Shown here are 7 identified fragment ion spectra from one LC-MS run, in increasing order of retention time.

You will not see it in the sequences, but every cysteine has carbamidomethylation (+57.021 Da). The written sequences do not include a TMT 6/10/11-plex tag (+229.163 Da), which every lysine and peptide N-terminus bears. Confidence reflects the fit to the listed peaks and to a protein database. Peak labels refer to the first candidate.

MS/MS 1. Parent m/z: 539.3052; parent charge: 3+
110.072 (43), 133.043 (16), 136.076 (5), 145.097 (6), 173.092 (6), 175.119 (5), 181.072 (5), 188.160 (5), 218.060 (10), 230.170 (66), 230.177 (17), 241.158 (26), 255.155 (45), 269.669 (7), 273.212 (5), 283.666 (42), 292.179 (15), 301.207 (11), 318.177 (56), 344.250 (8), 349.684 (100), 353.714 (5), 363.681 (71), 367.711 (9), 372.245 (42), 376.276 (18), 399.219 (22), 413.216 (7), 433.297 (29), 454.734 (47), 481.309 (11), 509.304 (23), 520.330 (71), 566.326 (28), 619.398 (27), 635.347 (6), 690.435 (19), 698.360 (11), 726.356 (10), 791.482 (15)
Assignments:
m/z 110.072: imm(H)
m/z 133.043: imm(C(cam))
m/z 145.097: int(TA-CO)
m/z 173.092: int(TA)
m/z 218.060: int(GC)
m/z 230.170: intact tag
m/z 255.155: b(3)^2
m/z 273.212: a(1)
m/z 283.666: b(4)^2
m/z 301.207: b(1)
m/z 344.250: a(2)
m/z 363.681: b(5)^2
m/z 372.245: b(2)
m/z 376.276: y(1)
m/z 413.216: b(6)^2
m/z 433.297: y(2)
m/z 454.734: b(7)-H2O^2
m/z 481.309: a(3)
m/z 509.304: b(3)
m/z 520.330: y(3)
m/z 566.326: b(4)
m/z 619.398: y(4)
m/z 690.435: y(5)
m/z 698.360: a(5)
m/z 726.356: b(5)
m/z 791.482: y(6)
Candidate: AAHGCVTAVSGK - 99%
Elemental formula: C63[13C]8H120N18[15N]2O20S
Calculated monoisotopic mass: 1614.8918 Da
Measured neutral mass: 1614.894 Da

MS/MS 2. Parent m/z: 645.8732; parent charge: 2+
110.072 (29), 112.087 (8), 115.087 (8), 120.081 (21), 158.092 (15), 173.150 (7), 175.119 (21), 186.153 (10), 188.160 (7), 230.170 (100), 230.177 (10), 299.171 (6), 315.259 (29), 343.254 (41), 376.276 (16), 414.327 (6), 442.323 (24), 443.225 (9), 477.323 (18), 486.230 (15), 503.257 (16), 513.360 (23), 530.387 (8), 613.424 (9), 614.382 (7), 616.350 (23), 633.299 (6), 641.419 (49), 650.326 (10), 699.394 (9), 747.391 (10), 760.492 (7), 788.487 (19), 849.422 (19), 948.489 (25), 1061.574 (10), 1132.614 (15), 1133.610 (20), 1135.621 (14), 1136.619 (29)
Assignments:
m/z 112.087: imm(R-NH3)
m/z 120.081: imm(F)
m/z 158.092: y(1)-NH3
m/z 175.119: y(1)
m/z 230.170: intact tag
m/z 299.171: int(VAQ)
m/z 315.259: a(1)
m/z 343.254: b(1)
m/z 414.327: a(2)
m/z 442.323: b(2)
m/z 486.230: y(5)-NH3
m/z 503.257: y(5)
m/z 513.360: b(3)
m/z 613.424: a(4)
m/z 633.299: y(6)-NH3
m/z 641.419: b(4)
m/z 650.326: y(6)
m/z 760.492: a(5)
m/z 788.487: b(5)
m/z 849.422: y(8)
m/z 948.489: y(9)
Candidate: LVAQFPSSGR - 99%
Elemental formula: C55[13C]4H96N15[15N]O16
Calculated monoisotopic mass: 1289.7295 Da
Measured neutral mass: 1289.732 Da

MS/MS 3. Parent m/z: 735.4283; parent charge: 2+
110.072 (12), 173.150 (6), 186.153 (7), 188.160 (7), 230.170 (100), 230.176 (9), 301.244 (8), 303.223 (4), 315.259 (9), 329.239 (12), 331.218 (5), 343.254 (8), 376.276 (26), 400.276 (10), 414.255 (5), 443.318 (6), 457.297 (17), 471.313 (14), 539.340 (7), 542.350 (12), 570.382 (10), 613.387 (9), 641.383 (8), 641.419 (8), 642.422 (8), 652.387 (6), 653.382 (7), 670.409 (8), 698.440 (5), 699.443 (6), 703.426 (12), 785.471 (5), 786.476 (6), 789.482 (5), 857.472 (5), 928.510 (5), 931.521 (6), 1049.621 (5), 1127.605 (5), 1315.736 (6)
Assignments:
m/z 230.170: intact tag
m/z 315.259: a(1)
m/z 343.254: b(1)
m/z 376.276: y(1)
m/z 400.276: b(2)
m/z 443.318: a(3)
m/z 471.313: b(3)
m/z 539.340: y(2)
m/z 542.350: b(4)
m/z 613.387: b(5)
m/z 653.382: y(3)
m/z 670.409: b(6)
m/z 857.472: y(5)
m/z 928.510: y(6)
m/z 931.521: b(8)
m/z 1127.605: y(9)
Candidate: LGAAAGFNYK - 99%
Elemental formula: C63[13C]8H110N14[15N]2O17
Calculated monoisotopic mass: 1468.8444 Da
Measured neutral mass: 1468.842 Da
Probably co-isolated: VQLISGPPAK/2 at m/z 734.47, with b(2) 457.297, b(3) 570.382, y(4) 641.419, y(5) 698.440, y(6) 785.471

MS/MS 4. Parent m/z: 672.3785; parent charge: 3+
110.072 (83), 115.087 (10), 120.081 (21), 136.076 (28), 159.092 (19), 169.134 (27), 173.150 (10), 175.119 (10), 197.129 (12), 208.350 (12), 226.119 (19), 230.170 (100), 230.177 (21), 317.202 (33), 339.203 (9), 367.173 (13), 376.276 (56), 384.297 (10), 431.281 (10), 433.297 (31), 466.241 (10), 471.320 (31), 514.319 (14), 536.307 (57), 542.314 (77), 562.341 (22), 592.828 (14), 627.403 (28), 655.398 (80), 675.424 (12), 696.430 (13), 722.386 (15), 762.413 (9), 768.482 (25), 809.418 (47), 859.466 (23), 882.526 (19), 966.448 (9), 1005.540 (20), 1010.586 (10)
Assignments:
m/z 159.092: imm(W)
m/z 169.134: int(PV-CO)
m/z 197.129: int(PV)
m/z 226.119: int(PQ)
m/z 230.170: intact tag
m/z 317.202: b(1)
m/z 339.203: int(PQL)
m/z 376.276: y(1)
m/z 514.319: a(3)
m/z 536.307: y(2)
m/z 542.314: b(3)
m/z 627.403: a(4)
m/z 655.398: b(4)
m/z 722.386: y(3)
m/z 768.482: b(5)
m/z 809.418: y(4)
m/z 882.526: b(6)
m/z 1005.540: y(6)
m/z 1010.586: b(7)
Candidate: SPQLLNQPVSWCK - 99%
Elemental formula: C85[13C]8H149N21[15N]2O24S
Calculated monoisotopic mass: 2014.1076 Da
Measured neutral mass: 2014.114 Da

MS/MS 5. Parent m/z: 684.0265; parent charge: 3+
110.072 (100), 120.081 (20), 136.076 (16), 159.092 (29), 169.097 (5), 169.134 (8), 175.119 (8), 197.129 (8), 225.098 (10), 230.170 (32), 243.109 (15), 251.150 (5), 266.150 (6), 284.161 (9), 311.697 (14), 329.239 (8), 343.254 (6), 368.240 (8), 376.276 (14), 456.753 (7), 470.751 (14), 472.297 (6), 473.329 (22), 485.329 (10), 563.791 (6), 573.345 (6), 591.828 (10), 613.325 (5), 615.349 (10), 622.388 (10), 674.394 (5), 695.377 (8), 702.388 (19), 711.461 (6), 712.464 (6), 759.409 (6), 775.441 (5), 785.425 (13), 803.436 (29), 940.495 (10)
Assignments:
m/z 110.072: imm(H)
m/z 159.092: imm(W)
m/z 169.134: int(VP-CO)
m/z 197.129: int(VP)
m/z 225.098: y(2)-H2O
m/z 230.170: intact tag
m/z 243.109: y(2)
m/z 251.150: int(LH)
m/z 266.150: int(PVS-H2O)
m/z 284.161: int(PVS)
m/z 343.254: b(1)
m/z 470.751: b(6)^2
m/z 472.297: b(2)
m/z 563.791: b(7)^2
m/z 573.345: b(3)
m/z 613.325: b(8)^2
m/z 674.394: a(4)
m/z 702.388: b(4)
m/z 775.441: a(5)
m/z 785.425: b(5)-H2O
m/z 803.436: b(5)
m/z 940.495: b(6)
Candidate: LETETHWVPVSWLHS - 99%
Elemental formula: C93[13C]4H141N22[15N]O26
Calculated monoisotopic mass: 2049.0523 Da
Measured neutral mass: 2049.058 Da

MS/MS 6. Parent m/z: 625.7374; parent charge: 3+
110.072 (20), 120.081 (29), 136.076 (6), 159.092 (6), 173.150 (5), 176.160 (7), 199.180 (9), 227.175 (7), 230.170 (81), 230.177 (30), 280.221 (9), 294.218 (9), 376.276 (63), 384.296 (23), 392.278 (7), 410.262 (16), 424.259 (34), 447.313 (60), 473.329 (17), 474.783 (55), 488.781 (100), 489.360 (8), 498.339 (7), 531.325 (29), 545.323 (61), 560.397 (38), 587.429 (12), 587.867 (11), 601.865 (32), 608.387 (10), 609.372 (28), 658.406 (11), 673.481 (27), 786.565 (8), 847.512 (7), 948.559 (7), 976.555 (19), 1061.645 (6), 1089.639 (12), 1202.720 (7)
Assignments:
m/z 199.180: int(LL-CO)
m/z 227.175: int(LL)
m/z 230.170: intact tag
m/z 294.218: b(1)^2
m/z 376.276: y(1)
m/z 424.259: b(3)^2
m/z 447.313: y(2)
m/z 488.781: b(4)^2
m/z 545.323: b(5)^2
m/z 560.397: y(3)
m/z 587.429: b(1)
m/z 601.865: b(6)^2
m/z 658.406: b(7)^2
m/z 673.481: y(4)
m/z 786.565: y(5)
m/z 847.512: b(3)
m/z 948.559: a(4)
m/z 976.555: b(4)
m/z 1061.645: a(5)
m/z 1089.639: b(5)
m/z 1202.720: b(6)
Candidate: KMEELLLLAK - 99%
Elemental formula: C78[13C]12H158N15[15N]3O21S
Calculated monoisotopic mass: 1874.1883 Da
Measured neutral mass: 1874.190 Da

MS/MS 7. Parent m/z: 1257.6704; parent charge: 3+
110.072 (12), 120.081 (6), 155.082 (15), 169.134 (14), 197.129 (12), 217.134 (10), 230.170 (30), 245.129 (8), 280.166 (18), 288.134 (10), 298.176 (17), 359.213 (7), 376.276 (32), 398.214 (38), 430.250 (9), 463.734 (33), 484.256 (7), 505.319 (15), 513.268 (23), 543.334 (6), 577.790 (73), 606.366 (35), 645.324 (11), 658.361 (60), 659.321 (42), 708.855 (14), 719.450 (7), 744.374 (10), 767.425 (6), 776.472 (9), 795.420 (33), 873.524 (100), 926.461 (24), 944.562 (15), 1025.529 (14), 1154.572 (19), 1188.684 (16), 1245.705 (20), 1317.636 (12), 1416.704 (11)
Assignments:
m/z 110.072: imm(H)
m/z 120.081: imm(F)
m/z 155.082: int(GP)
m/z 169.134: int(PV-CO)
m/z 197.129: int(PV)
m/z 217.134: int(PF-CO)
m/z 230.170: intact tag
m/z 245.129: int(PF)
m/z 280.166: int(TPV-H2O)
m/z 288.134: int(TW)
m/z 298.176: int(TPV)
m/z 359.213: b(1)
m/z 376.276: y(1)
m/z 398.214: b(5)^2
m/z 430.250: b(2)
m/z 463.734: b(6)^2
m/z 484.256: int(PVTW)
m/z 505.319: y(2)
m/z 513.268: b(7)^2
m/z 543.334: b(3)
m/z 577.790: b(8)^2
m/z 606.366: y(3)
m/z 658.361: b(4)
m/z 659.321: b(9)^2
m/z 708.855: b(10)^2
m/z 719.450: y(4)
m/z 744.374: b(11)^2
m/z 767.425: a(5)
m/z 776.472: y(5)
m/z 795.420: b(5)
m/z 873.524: y(6)
m/z 926.461: b(6)
m/z 944.562: y(7)
m/z 1025.529: b(7)
m/z 1154.572: b(8)
m/z 1188.684: y(9)
m/z 1245.705: y(10)
m/z 1317.636: b(9)
m/z 1416.704: b(10)
Candidate: EALDHMVEYVAQNTPVTWLVGPFAPGITEK - 99%
Elemental formula: C168[13C]8H270N38[15N]2O49S
Calculated monoisotopic mass: 3769.9795 Da
Measured neutral mass: 3769.989 Da

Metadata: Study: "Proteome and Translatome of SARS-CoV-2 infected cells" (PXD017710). The specimen is from Homo sapiens. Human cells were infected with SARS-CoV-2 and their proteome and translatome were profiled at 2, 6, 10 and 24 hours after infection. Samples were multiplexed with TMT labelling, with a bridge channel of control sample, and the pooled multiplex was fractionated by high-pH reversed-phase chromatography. Conditions of this sample: run type: fraction series; material: cells; fraction: 7. Protein digestion was performed with trypsin. Instrument: Q Exactive HF, HCD.